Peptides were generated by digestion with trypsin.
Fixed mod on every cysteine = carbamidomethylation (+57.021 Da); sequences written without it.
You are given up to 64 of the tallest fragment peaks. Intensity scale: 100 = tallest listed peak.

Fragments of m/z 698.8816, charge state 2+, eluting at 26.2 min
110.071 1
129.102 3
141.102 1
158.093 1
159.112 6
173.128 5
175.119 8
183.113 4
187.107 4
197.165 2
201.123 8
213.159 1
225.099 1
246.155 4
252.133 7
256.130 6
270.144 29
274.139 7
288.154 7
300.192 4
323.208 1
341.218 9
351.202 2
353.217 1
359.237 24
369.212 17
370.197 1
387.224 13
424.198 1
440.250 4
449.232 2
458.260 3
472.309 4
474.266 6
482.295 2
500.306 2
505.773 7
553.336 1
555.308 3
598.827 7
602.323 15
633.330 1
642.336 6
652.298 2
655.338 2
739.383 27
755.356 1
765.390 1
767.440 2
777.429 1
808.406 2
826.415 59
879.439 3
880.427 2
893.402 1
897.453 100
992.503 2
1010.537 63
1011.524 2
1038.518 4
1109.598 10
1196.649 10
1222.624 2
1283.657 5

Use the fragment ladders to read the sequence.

The neutral mass calculated from the precursor m/z 698.8816 and charge 2+ is 1395.749 Da.

y series, read from the C-terminus, starting from water plus a proton (19.018):
y1 175.119: +156.101 = R
y2 246.155: +71.036 = A
y3 359.237: +113.082 = L/I
y4 474.266: +115.029 = D
y5 602.323: +128.057 = Q
y6 739.383: +137.060 = H
y7 826.415: +87.032 = S
y8 897.453: +71.038 = A
y9 1010.537: +113.084 = L/I
y10 1109.598: +99.061 = V
y11 1196.649: +87.051 = S
How far from the last y ion to MH+? 200.11 = tentatively L/I + S, or T + V, order unknown

The b ladder begins at 1.007 (a proton) and is read from the N-terminus:
b2 201.123: +200.116 = tentatively L/I + S, or T + V, order unknown
b3 288.154: +87.031 = S
b4 387.224: +99.070 = V
b5 500.306: +113.082 = L/I
b ion 1038.518: +538.212 = an unassigned stretch
b ion 1222.624: +184.106 = tentatively A + L/I, order unknown
From: last b ion; to: whole peptide (MH+ - H2O); difference: 156.12 = R

That gives {200.116}SVLASHQDLAR; these steps do not settle the rest. Read L as L or I.

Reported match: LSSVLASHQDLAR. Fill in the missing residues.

- LS: calculated 200.116, observed 200.116
Its calculated mass is 1395.747 Da, and the precursor gives 1395.749.

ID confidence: secure
Explained peaks: {"y(1)": 175.119, "y(2)": 246.155, "y(3)": 359.237, "y(4)": 474.266, "y(5)": 602.323, "y(6)": 739.383, "y(6)(2+)": 370.197, "y(7)": 826.415, "y(8)": 897.453, "y(8)(2+)": 449.232, "y(9)": 1010.537, "y(9)(2+)": 505.773, "y(10)": 1109.598, "y(10)(2+)": 555.308, "y(11)": 1196.649, "y(11)(2+)": 598.827, "y(12)": 1283.657, "y(12)(2+)": 642.336, "b(2)": 201.123, "b(3)": 288.154, "b(4)": 387.224, "b(5)": 500.306, "b(10)": 1038.518, "b(12)": 1222.624, "y(1)-NH3": 158.093, "y(7)-H2O": 808.406, "y(8)-H2O": 879.439, "y(8)-NH3": 880.427, "y(12)-H2O(2+)": 633.330, "b(2)-H2O": 183.113, "b(3)-H2O": 270.144, "b(4)-H2O": 369.212, "b(5)-H2O": 482.295, "b(6)-H2O": 553.336, "b(8)-H2O": 777.429, "a(2)": 173.128, "a(5)": 472.309, "int SV-CO": 159.112, "int SV": 187.107, "int VL": 213.159, "int SH": 225.099, "int SSV-H2O": 256.130, "int SSV": 274.139, "int SVL": 300.192, "imm H": 110.071}